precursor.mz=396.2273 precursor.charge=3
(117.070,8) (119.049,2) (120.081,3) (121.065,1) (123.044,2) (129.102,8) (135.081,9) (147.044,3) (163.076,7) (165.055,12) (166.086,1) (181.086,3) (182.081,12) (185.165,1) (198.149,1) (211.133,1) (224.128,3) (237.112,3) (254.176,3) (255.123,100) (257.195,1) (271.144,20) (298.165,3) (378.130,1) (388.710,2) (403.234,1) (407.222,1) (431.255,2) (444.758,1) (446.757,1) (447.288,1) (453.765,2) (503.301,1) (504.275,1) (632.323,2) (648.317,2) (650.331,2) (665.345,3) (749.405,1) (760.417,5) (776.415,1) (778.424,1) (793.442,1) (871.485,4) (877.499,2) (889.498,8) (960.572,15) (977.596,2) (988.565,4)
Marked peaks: 182.081 -> y1 +Y, 257.195 -> b2 +KK, 129.102 -> b2 2+, 665.345 -> b5 +YNM, 793.442 -> b6 +K, 453.765 -> b7 2+ +L, 503.301 -> b8 2+ +V, 403.234 -> b3-NH3, 648.317 -> b5-NH3, 776.415 -> b6-NH3, 388.710 -> b6-NH3 2+, 889.498 -> b7-NH3, 444.758 -> b7-H2O 2+, 988.565 -> b8-NH3
Best hit: KKYNMKLVY (99%)
Modified residues: none
Theoretical neutral mass: 1185.6580 Da
Explained intensity: 17%
Order not shown by the fragments: Y3-M5

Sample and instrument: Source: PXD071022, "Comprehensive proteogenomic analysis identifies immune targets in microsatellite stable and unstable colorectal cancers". Origin (species): Homo sapiens. Experimental condition: material: primary tumor tissue (colon); clinical group: colorectal adenocarcinoma; extract: HLA class I peptides (W6/32 immunoprecipitation). Enzyme: none (no digestion step). Acquisition instrument: Orbitrap Ascend.